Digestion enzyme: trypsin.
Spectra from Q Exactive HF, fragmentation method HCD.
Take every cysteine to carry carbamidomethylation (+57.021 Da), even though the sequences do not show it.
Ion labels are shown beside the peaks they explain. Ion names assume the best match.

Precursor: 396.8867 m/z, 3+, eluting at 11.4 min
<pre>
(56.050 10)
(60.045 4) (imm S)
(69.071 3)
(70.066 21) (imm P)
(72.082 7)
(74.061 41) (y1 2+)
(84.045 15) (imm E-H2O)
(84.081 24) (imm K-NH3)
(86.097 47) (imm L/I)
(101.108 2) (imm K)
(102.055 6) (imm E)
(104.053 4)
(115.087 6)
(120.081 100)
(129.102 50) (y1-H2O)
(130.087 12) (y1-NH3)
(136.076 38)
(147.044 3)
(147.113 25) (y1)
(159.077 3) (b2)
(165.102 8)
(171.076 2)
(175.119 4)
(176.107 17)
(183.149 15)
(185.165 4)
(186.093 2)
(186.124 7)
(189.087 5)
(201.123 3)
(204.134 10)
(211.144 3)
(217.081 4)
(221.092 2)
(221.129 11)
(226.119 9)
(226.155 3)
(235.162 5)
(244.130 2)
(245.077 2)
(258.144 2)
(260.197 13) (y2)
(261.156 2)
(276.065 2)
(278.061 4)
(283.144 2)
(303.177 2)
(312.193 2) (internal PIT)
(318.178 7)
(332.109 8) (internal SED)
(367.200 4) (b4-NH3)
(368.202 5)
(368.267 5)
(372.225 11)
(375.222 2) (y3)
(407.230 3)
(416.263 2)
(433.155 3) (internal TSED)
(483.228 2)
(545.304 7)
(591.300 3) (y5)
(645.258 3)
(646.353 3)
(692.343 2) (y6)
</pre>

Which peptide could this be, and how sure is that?
#1 TGKPITSEDIK	99%